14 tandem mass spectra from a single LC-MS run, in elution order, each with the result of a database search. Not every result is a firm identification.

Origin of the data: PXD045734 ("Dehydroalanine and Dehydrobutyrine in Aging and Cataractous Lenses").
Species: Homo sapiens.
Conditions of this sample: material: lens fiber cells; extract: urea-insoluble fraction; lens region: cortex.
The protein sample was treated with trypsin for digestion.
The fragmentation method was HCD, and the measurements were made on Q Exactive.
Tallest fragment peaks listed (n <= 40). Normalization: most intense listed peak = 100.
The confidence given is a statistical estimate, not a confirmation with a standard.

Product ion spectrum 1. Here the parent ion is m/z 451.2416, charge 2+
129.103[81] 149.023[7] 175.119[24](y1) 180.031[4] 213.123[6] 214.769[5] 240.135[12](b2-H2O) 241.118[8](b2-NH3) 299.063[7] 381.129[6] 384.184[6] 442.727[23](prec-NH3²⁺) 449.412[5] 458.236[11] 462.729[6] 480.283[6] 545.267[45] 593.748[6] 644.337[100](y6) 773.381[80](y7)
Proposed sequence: KEDPGSLR
Probability correct: 85%

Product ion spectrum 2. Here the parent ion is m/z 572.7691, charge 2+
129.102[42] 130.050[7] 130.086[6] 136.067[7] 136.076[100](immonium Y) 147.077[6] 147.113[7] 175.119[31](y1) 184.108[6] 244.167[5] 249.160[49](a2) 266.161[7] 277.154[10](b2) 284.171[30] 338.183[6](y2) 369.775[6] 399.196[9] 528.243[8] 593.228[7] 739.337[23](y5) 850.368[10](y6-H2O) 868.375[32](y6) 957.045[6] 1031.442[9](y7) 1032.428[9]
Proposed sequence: LYER(+0.98)EDYR
Probability correct: 90%

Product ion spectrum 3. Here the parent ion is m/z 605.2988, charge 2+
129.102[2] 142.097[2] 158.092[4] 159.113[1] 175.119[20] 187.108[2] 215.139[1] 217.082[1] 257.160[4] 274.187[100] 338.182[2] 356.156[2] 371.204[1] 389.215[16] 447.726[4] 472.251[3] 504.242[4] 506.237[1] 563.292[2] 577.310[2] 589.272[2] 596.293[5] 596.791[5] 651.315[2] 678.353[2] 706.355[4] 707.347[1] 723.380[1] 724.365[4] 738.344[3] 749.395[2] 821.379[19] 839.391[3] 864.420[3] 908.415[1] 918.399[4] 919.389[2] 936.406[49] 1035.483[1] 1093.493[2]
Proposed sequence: none found

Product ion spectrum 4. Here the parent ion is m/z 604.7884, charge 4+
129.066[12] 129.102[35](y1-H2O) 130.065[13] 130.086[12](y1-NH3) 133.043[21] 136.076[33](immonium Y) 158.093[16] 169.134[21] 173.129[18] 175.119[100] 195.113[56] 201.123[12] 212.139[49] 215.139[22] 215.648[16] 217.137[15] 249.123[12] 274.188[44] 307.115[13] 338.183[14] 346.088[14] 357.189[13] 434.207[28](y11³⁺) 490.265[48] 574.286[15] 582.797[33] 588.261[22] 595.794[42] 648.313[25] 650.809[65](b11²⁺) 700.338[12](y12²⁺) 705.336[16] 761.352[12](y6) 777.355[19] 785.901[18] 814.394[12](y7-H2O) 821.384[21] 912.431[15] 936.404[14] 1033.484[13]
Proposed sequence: KMEIIDD(+57.02)DVPSFHAHGYQEK
Probability correct: 10%
Could also be: KMEIIDDD(+57.02)VPSFHAHGYQEK - 10%; KMEIID(+57.02)DDVPSFHAHGYQEK - 10%; KME(+57.02)IIDDDVPSFHAHGYQEK - 5%
The peaks do not settle the modification site.

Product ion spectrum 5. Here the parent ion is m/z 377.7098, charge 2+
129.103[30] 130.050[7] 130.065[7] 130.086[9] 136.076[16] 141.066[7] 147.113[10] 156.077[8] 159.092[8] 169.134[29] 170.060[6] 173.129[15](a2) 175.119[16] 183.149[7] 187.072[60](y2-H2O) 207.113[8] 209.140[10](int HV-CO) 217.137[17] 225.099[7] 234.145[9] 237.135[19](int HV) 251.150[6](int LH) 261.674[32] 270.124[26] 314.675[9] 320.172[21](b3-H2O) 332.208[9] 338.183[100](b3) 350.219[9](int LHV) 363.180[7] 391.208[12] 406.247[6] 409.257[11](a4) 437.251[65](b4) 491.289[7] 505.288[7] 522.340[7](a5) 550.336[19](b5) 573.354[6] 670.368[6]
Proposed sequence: SLHVLEG
Probability correct: 75%

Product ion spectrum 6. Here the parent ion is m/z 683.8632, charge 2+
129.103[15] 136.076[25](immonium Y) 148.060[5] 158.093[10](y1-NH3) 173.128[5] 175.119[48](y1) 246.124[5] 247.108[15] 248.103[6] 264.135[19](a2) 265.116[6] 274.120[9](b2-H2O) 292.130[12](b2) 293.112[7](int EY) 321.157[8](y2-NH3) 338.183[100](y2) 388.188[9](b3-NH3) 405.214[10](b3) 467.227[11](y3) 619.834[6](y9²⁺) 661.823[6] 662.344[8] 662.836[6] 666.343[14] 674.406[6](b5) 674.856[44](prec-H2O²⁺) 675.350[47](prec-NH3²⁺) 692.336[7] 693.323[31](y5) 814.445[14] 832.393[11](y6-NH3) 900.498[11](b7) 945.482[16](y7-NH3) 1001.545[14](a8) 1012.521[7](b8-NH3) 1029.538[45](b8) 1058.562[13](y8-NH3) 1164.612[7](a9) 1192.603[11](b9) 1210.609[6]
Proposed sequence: QYLLRPQ(+0.98)EYR
Probability correct: 98%

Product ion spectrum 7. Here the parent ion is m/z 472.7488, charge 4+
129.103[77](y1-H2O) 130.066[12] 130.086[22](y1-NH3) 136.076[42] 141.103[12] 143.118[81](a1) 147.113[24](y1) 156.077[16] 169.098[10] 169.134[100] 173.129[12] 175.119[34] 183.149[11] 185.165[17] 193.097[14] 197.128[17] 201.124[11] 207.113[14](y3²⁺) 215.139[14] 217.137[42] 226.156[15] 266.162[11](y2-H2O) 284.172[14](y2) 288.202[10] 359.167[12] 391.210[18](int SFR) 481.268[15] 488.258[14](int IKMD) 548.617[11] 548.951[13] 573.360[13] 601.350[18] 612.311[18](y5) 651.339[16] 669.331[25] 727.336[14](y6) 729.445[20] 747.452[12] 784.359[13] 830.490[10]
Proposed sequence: (+57.02)-LMSFRPIKMDAQEHK
Probability correct: 30%
Could also be: LMSFRPIK(+57.02)MDAQEHK - 5%
The peaks do not settle the modification site.

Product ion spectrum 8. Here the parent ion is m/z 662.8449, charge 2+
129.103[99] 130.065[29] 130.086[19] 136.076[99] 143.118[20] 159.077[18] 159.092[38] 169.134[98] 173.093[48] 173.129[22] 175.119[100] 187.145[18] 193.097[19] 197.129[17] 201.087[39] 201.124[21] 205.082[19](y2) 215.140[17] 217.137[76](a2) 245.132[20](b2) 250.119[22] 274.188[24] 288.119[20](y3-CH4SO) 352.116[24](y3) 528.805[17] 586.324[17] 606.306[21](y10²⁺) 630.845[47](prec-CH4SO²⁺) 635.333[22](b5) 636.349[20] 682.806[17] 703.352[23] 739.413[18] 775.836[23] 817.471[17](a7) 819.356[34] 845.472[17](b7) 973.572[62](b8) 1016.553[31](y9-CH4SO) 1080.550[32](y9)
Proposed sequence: LMSFRPIKM(+15.99)DA
Probability correct: 99%

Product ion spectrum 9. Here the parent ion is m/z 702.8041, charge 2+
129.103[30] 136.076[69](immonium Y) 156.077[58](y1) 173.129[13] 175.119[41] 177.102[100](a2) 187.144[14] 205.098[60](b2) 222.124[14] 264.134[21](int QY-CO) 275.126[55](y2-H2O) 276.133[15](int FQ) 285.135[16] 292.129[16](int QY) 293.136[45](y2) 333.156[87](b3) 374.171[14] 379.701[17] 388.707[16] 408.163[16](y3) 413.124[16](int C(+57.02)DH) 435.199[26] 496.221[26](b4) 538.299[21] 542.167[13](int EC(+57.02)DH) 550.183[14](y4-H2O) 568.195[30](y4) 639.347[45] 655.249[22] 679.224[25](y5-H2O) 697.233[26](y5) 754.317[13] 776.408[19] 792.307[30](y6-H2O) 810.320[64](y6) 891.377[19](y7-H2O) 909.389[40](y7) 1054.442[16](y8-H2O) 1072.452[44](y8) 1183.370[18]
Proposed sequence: GFQYVLEC(+57.02)DHH
Probability correct: 99%

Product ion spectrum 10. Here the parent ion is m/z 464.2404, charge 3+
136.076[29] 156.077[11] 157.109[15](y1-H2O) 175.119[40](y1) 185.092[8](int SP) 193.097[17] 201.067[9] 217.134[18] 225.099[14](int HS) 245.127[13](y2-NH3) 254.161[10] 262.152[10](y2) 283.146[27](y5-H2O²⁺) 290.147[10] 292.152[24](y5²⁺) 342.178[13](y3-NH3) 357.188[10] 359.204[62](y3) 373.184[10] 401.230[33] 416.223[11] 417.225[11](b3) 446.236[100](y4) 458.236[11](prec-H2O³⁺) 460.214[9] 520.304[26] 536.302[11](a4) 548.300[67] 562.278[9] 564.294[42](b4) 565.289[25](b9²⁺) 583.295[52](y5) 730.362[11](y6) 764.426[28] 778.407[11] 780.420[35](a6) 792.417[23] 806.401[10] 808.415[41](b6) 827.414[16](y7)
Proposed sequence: RP(+15.99)FFPFHSPSR
Probability correct: 50%
Could also be: RPFFP(+15.99)FHSPSR - 10%
The peaks do not settle the modification site.

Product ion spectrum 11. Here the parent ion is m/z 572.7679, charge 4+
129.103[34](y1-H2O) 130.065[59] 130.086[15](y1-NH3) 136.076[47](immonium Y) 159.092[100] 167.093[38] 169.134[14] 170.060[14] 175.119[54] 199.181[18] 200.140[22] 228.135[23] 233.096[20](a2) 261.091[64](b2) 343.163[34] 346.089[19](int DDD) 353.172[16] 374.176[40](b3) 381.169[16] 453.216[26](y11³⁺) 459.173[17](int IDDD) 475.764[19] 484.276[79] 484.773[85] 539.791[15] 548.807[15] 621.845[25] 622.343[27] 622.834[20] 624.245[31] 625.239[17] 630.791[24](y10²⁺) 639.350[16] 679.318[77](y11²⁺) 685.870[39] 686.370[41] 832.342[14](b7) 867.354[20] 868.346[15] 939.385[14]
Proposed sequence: MEIIDDDVPSFHAH(+57.02)GYQEK
Probability correct: 15%
Could also be: MEIIDDDVPSFH(+57.02)AHGYQEK - 15%; MEIIDDDVPSFHAHGYQE(+57.02)K - 5%
The peaks do not settle the modification site.

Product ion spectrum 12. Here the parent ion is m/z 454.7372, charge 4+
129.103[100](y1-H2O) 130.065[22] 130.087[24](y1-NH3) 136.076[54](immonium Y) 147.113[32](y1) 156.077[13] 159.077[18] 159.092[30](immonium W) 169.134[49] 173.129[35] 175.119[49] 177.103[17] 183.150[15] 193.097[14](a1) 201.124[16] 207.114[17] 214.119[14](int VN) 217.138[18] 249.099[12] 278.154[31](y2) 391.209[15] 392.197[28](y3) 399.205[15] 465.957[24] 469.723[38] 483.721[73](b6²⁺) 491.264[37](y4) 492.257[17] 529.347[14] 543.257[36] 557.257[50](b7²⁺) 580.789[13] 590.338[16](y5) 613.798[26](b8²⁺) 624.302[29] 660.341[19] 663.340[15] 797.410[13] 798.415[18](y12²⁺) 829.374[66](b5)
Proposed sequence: (+57.02)-YREWHHFLVVNMK
Probability correct: 60%
Could also be: YREWH(+57.02)HFLVVNMK - 15%; YRE(+57.02)WHHFLVVNMK - 5%
The peaks do not settle the modification site.

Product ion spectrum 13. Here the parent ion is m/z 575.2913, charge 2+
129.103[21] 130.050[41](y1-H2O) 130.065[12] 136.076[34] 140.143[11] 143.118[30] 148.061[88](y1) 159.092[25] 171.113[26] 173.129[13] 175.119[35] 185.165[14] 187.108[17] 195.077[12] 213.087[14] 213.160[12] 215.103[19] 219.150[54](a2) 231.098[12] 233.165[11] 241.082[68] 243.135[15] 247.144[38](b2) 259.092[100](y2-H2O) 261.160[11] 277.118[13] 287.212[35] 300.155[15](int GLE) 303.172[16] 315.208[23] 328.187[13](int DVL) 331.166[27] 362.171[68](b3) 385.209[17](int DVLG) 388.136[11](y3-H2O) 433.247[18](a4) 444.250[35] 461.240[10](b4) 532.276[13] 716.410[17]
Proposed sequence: FVDVLGLEEE
Probability correct: 80%

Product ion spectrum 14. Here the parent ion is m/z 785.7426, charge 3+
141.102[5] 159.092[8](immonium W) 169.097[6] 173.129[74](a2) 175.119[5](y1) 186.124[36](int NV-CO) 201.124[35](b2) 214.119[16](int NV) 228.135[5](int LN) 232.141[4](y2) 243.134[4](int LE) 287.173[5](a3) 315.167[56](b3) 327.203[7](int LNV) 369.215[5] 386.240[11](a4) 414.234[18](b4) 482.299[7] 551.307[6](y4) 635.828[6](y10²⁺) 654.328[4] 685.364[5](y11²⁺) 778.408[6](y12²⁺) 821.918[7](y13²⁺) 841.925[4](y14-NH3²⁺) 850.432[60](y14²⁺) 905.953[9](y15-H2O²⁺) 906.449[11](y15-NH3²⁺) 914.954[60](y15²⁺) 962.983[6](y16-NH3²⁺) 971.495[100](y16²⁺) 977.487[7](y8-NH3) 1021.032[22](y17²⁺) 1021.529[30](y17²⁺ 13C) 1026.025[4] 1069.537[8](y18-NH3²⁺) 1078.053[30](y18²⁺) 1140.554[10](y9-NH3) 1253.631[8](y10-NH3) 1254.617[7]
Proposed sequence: SLNVLEGSWVLYELSNYRGR
Probability correct: 99%